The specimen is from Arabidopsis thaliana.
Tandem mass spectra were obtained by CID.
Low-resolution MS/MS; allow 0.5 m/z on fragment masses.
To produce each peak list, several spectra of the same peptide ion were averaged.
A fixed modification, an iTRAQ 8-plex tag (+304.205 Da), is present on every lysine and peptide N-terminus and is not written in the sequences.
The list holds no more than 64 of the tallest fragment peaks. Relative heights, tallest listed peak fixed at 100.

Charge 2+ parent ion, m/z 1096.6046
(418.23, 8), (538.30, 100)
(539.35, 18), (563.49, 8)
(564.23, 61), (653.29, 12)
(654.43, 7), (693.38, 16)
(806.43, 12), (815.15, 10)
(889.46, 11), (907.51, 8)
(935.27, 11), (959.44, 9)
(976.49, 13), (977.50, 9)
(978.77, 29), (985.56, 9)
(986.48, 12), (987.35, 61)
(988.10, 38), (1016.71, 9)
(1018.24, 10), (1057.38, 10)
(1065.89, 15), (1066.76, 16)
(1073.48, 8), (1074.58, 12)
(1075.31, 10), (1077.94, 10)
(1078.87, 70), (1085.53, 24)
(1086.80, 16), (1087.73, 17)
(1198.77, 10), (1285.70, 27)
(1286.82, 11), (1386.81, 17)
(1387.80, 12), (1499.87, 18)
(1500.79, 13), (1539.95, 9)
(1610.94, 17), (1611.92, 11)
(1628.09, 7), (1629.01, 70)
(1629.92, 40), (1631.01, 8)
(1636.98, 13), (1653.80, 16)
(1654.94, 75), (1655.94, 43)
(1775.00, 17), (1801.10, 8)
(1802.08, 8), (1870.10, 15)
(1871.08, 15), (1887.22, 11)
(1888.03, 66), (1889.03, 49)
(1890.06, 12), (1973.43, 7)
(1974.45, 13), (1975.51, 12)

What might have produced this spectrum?
SGDELTSLKDYVTR (99%)

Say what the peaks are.
  538.30 y(4)
  539.35 y(4) 13C
  564.23 b(3)
  653.29 y(5)
  693.38 b(4)
  806.43 b(5)
  815.15 y(11)^2+
  889.46 b(6)-18
  907.51 b(6)
  976.49 b(7)-18
  977.50 b(7)-18 13C
  1085.53 y(6)
  1087.73 prec-18^2+
  1198.77 y(7)
  1285.70 y(8)
  1286.82 y(8) 13C
  1386.81 y(9)
  1387.80 y(9) 13C
  1499.87 y(10)
  1500.79 y(10) 13C
  1539.95 b(9)
  1610.94 y(11)-18
  1629.01 y(11)
  1629.92 y(11) 13C
  1636.98 b(10)-18
  1654.94 b(10)
  1655.94 b(10) 13C
  1801.10 y(13)
  1802.08 y(13) 13C

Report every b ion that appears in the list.
b3, b4, b5, b6, b9 and b10.

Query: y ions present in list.
y4, y5, y6, y7, y8, y9, y10, y11 and y13.